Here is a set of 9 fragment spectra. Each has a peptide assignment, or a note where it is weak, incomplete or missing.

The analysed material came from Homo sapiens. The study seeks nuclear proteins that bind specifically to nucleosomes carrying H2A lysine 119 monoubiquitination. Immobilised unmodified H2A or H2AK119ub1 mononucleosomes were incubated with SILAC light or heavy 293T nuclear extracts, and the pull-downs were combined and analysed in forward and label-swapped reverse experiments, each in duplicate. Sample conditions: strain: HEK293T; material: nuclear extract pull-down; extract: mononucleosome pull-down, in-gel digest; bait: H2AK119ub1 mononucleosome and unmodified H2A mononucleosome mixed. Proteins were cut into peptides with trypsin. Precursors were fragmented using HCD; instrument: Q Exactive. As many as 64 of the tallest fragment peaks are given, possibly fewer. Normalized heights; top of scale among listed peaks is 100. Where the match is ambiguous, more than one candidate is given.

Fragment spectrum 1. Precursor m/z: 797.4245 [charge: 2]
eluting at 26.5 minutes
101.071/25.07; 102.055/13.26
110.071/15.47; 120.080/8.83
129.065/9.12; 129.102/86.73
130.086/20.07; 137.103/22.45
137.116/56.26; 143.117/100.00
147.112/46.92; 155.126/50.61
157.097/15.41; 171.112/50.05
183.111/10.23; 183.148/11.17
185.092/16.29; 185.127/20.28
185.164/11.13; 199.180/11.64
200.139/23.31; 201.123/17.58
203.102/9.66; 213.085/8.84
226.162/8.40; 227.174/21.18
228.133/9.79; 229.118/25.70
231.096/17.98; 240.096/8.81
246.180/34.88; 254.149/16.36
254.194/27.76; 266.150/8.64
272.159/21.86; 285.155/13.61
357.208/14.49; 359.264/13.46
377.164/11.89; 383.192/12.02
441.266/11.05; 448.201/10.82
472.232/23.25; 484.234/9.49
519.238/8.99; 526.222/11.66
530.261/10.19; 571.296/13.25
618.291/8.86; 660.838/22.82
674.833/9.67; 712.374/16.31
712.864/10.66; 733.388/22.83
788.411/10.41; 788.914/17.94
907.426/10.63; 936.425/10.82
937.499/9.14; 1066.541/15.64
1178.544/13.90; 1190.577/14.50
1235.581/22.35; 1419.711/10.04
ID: GITEQQKEGLEIVK and a sodium ion in place of a proton (+21.982 Da), position not fixed by the fragments
Conf.: tentative
Interpreted peaks:
imm Q: 101.071
imm E: 102.055
y(1)-H2O+: 129.102
y(1)-NH3+: 130.086
a(2)+: 143.117
y(1)+: 147.112
b(2)+: 171.112
y(2)+: 246.180
b(3)-H2O+: 254.149
b(3)+: 272.159
y(3)+: 359.264
b(4)-H2O+: 383.192
b(11)++: 618.291
b(12)++: 674.833
y(12)++: 712.374
p-H2O++: 788.411
p-NH3++: 788.914
b(8)+: 936.425
b(11)+: 1235.581

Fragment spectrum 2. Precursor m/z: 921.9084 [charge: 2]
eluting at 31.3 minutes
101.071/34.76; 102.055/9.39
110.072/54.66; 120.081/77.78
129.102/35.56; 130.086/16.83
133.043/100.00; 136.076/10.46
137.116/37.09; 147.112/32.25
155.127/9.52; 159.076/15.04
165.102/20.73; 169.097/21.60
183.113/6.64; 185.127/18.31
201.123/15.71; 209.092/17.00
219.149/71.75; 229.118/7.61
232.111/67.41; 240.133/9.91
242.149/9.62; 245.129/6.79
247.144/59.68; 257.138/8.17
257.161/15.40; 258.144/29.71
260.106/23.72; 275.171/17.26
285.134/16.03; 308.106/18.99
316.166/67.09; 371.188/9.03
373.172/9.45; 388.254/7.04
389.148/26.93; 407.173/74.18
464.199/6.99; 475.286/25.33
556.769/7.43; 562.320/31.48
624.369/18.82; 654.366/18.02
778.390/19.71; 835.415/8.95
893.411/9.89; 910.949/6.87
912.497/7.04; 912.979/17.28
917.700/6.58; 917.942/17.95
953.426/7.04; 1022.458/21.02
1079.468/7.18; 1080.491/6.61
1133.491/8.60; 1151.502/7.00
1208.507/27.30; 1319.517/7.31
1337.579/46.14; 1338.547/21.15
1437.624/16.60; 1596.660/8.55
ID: VFC[Carbamidomethyl]VE[Carbamidomethyl]EEDSESSLQK
Conf.: fair
Interpreted peaks:
imm Q: 101.071
imm E: 102.055
imm F: 120.081
y(1)-H2O+: 129.102
y(1)-NH3+: 130.086
imm C(cam): 133.043
y(1)+: 147.112
a(2)+: 219.149
b(2)+: 247.144
y(2)-H2O+: 257.161
y(2)-NH3+: 258.144
y(2)+: 275.171
y(3)+: 388.254
b(3)+: 407.173
y(4)+: 475.286
y(5)+: 562.320
y(7)+: 778.390
y(8)+: 893.411
y(9)+: 1022.458
y(10)-H2O+: 1133.491
y(10)+: 1151.502
y(13)+: 1596.660

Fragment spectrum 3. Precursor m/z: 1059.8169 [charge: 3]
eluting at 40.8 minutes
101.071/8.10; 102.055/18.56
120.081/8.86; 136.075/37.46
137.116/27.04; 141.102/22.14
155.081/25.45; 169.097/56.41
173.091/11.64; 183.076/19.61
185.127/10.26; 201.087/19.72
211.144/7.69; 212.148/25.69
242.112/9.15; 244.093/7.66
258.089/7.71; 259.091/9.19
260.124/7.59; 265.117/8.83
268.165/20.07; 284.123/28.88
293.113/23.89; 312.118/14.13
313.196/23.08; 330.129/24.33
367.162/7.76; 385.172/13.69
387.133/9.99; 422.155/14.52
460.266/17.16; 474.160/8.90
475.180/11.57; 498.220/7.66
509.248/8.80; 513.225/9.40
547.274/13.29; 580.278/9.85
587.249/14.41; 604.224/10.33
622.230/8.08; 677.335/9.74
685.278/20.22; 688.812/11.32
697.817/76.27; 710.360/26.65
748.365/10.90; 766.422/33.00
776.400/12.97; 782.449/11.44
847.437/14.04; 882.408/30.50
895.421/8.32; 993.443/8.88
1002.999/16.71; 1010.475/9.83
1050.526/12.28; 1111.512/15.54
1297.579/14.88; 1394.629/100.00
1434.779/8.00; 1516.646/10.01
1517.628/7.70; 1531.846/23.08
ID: EAEYEESVAK[Label:13C(6)15N(2)]EDQPAVPGETQGDSYFTGK[Label:13C(6)15N(2)]
Conf.: firm
Modifications: a heavy SILAC label on K10 and a heavy SILAC label on K29 | Matched intensity: 73%
Interpreted peaks:
imm Q: 101.071
a(1)+: 102.055
imm F: 120.081
imm Y: 136.075
y(1)-H2O+: 137.116
internal PA-CO: 141.102
internal PG: 155.081
internal PA: 169.097
a(2)+: 173.091
b(2)-H2O+: 183.076
b(2)+: 201.087
y(2)+: 212.148
internal DQ: 244.093
internal EE: 259.091
internal EY-CO: 265.117
internal PAV: 268.165
internal PGE: 284.123
internal EY: 293.113
b(3)-H2O+: 312.118
y(3)+: 313.196
b(3)+: 330.129
internal PGET: 385.172
internal EYE: 422.155
y(4)+: 460.266
b(4)-H2O+: 475.180
b(5)-H2O+: 604.224
b(5)+: 622.230
y(13)-H2O++: 688.812
y(13)++: 697.817
y(6)+: 710.360
y(8)+: 882.408
y(17)++: 895.421
y(9)-NH3+: 993.443
y(9)+: 1010.475
y(10)+: 1111.512
y(12)+: 1297.579
y(13)+: 1394.629
b(13)+: 1516.646

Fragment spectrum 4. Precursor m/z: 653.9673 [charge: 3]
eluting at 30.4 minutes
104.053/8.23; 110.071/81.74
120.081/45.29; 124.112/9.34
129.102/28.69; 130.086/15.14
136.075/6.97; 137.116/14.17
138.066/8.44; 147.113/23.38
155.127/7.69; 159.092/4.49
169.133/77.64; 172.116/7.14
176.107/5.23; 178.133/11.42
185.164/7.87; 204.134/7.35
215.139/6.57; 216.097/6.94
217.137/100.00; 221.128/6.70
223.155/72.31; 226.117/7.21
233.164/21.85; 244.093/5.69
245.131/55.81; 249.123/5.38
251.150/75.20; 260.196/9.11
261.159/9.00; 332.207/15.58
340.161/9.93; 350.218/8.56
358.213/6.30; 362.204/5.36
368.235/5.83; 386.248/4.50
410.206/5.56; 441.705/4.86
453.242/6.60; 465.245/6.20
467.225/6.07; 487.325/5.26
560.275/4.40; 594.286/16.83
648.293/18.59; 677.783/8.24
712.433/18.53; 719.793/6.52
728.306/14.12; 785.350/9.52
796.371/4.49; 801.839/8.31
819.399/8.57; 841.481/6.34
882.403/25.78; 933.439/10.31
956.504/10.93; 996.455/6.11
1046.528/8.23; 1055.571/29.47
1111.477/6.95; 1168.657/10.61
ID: IMLFTNEDNPHGND[Carbamidomethyl]SAK
Conf.: tentative
Interpreted peaks:
imm M: 104.053
imm H: 110.071
imm F: 120.081
y(1)-H2O+: 129.102
y(1)-NH3+: 130.086
y(1)+: 147.113
internal TN: 216.097
a(2)+: 217.137
internal FT-CO: 221.128
internal LF-CO: 233.164
internal NE: 244.093
b(2)+: 245.131
internal FT: 249.123
internal LF: 261.159
b(3)+: 358.213
internal LFT: 362.204
y(8)++: 441.705
y(6)+: 648.293
y(12)++: 677.783
y(13)-NH3++: 719.793
y(13)++: 728.306
y(7)+: 785.350
y(14)++: 801.839
y(8)+: 882.403
y(9)+: 996.455
y(10)+: 1111.477

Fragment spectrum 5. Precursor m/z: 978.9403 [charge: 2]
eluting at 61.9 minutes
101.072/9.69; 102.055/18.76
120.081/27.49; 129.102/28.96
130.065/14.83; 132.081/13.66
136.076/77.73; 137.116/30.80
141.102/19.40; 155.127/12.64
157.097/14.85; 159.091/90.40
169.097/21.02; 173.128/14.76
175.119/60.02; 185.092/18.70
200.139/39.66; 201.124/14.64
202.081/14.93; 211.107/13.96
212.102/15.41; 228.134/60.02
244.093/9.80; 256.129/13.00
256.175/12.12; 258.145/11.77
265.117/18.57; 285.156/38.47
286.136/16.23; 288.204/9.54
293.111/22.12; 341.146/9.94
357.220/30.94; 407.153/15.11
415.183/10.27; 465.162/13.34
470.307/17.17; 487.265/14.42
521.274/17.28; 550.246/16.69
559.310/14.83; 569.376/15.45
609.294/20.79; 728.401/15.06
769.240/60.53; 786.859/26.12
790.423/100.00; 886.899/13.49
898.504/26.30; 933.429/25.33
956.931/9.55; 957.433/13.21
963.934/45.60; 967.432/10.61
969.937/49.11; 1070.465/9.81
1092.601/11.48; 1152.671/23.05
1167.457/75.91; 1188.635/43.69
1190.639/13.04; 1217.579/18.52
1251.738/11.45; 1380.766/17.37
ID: SPAESC[Carbamidomethyl]DLLGDIQTC[Carbamidomethyl]IR and a sodium ion in place of a proton (+21.982 Da), position not fixed by the fragments
Conf.: tentative
Interpreted peaks:
imm Q: 101.072
a(2)+: 157.097
y(1)+: 175.119
b(2)+: 185.092
a(3)+: 228.134
b(3)+: 256.129
y(2)+: 288.204
b(4)+: 407.153
b(7)+: 769.240
y(6)+: 790.423
y(15)++: 886.899
p-H2O++: 969.937
b(11)+: 1167.457
y(10)+: 1188.635

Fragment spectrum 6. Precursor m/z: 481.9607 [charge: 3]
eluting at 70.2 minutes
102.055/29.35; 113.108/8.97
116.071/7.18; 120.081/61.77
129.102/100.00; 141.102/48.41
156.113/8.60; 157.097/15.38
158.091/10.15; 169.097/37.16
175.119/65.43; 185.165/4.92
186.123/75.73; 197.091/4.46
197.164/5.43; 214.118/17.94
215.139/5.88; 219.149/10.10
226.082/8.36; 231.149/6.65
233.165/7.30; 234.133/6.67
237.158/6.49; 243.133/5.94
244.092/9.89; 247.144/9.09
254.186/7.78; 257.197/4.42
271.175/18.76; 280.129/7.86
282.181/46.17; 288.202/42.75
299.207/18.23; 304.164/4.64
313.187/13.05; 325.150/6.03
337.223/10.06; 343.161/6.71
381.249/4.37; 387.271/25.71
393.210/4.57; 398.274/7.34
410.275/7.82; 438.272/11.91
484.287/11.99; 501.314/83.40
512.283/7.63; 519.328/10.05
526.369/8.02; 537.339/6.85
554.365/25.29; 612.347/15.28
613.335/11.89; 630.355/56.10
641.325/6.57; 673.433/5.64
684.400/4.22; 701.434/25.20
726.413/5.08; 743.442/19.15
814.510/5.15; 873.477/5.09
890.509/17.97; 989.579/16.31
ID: [Carbamidomethyl]-GVLKVFLENVIR
Conf.: fair
Not ruled out: GVLK[Carbamidomethyl]VFLENVIR - speculative
Same sequence; the site is what is uncertain.
Interpreted peaks for the leading candidate:
imm E: 102.055
imm F: 120.081
y(1)-NH3+: 158.091
y(1)+: 175.119
a(2)+: 186.123
b(2)+: 214.118
internal LE-CO: 215.139
b(4)-H2O++: 219.149
internal EN-H2O: 226.082
internal LE: 243.133
internal EN: 244.092
internal VF: 247.144
y(2)-NH3+: 271.175
y(2)+: 288.202
a(3)+: 299.207
internal ENV-H2O: 325.150
internal ENV: 343.161
y(3)+: 387.271
b(4)-NH3+: 438.272
y(4)-NH3+: 484.287
y(4)+: 501.314
a(5)+: 526.369
b(5)-NH3+: 537.339
b(5)+: 554.365
y(5)-H2O+: 612.347
y(5)-NH3+: 613.335
y(5)+: 630.355
b(6)+: 701.434
y(6)-NH3+: 726.413
y(6)+: 743.442
b(7)+: 814.510
y(7)-NH3+: 873.477
y(7)+: 890.509
y(8)+: 989.579

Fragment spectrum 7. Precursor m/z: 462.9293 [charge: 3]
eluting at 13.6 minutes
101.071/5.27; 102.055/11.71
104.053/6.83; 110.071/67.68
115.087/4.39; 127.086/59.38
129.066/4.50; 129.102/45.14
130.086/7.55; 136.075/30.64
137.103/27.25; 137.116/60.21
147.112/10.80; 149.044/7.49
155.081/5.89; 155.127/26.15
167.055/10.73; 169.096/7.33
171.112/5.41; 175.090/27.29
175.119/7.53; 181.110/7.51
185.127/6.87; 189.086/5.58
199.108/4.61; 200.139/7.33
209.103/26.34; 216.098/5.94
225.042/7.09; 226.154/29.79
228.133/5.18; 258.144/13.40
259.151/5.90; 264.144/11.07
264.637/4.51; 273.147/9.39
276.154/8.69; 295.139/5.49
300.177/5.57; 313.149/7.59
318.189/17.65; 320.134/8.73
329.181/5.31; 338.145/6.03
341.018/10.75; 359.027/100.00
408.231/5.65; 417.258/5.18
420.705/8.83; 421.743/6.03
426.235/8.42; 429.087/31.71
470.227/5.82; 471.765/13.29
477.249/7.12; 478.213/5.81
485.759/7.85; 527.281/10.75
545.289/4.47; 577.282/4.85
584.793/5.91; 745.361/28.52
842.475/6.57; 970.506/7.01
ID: HAEK[Label:13C(6)15N(2)]APTNIVYK[Label:13C(6)15N(2)]
Conf.: firm
Modifications: a heavy SILAC label on K4 and a heavy SILAC label on K12 | Matched intensity: 41%
Interpreted peaks:
imm E: 102.055
imm H: 110.071
imm Y: 136.075
y(1)-H2O+: 137.116
y(1)+: 155.127
a(2)+: 181.110
b(2)+: 209.103
b(5)-H2O++: 264.144
b(5)-NH3++: 264.637
b(5)++: 273.147
internal PTN-H2O: 295.139
y(2)-H2O+: 300.177
internal PTN: 313.149
y(2)+: 318.189
b(3)-H2O+: 320.134
internal TNI: 329.181
b(3)+: 338.145
internal AEK[Label:13C(6)15N(2)]A: 408.231
y(3)+: 417.258
b(8)-NH3++: 420.705
y(7)++: 421.743
internal PTNI: 426.235
b(9)-NH3++: 477.249
b(9)++: 485.759
b(5)-H2O+: 527.281
b(5)+: 545.289
y(7)+: 842.475
b(9)+: 970.506

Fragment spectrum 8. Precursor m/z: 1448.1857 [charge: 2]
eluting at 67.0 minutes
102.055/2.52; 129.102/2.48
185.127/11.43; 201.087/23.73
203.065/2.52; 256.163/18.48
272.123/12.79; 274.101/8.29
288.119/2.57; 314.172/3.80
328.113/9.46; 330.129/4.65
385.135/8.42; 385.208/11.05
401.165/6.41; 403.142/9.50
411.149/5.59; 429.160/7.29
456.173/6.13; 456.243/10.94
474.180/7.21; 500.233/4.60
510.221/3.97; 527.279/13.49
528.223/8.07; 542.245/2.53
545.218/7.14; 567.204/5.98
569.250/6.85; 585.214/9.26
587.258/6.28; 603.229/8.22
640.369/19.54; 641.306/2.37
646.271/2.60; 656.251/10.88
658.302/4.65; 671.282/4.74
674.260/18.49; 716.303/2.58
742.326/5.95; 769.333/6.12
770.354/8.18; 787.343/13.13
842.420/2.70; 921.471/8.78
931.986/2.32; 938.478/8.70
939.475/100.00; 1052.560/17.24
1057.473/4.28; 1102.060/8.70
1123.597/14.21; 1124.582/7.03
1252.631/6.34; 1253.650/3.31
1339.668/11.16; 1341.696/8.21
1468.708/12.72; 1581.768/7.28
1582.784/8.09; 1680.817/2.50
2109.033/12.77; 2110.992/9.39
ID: AEAESDALPDDTVIESEALPSDIAAEAR[Label:13C(6)15N(4)]
Conf.: firm
Modifications: a heavy SILAC label on R28 | Matched intensity: 71%
Interpreted peaks:
imm E: 102.055
y(1)+: 185.127
b(2)+: 201.087
internal SD: 203.065
y(2)+: 256.163
b(3)+: 272.123
internal SDA: 274.101
internal AES: 288.119
internal EAL: 314.172
internal PDD: 328.113
internal EAE: 330.129
y(3)+: 385.208
b(4)+: 401.165
internal AESD: 403.142
internal PDDT: 429.160
y(4)+: 456.243
y(5)+: 527.279
b(6)-H2O+: 585.214
b(6)+: 603.229
y(6)+: 640.369
b(7)-H2O+: 656.251
b(7)+: 674.260
b(8)-H2O+: 769.333
b(8)+: 787.343
y(8)+: 842.420
y(9)-H2O+: 921.471
y(9)+: 939.475
y(10)+: 1052.560
y(11)+: 1123.597
y(12)+: 1252.631
y(13)+: 1339.668
y(14)+: 1468.708
y(20)+: 2109.033

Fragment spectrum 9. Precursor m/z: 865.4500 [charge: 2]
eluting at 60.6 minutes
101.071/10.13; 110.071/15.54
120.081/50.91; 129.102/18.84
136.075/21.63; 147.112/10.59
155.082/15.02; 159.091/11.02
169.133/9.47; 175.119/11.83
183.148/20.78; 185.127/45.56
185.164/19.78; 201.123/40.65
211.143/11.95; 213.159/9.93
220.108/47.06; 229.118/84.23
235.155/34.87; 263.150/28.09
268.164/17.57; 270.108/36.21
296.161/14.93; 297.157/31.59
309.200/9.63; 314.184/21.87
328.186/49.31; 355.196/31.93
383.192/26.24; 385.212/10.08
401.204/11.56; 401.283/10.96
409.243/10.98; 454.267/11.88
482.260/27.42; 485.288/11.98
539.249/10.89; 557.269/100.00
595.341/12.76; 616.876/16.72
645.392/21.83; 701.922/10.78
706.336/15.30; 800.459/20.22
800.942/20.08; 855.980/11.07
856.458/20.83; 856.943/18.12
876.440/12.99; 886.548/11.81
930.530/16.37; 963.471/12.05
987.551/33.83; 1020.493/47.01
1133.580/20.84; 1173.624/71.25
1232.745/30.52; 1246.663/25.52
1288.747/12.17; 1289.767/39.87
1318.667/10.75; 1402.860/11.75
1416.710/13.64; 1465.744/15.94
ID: FR[Label:13C(6)15N(4)]QDWGPITSISFR[Label:13C(6)15N(4)]
Conf.: fair
Interpreted peaks:
imm Q: 101.071
imm F: 120.081
imm W: 159.091
y(1)+: 185.127
internal GPI: 268.164
b(2)-NH3+: 297.157
b(2)+: 314.184
b(4)+: 557.269
y(8)+: 930.530
y(9)+: 987.551
y(10)+: 1173.624
y(12)+: 1416.710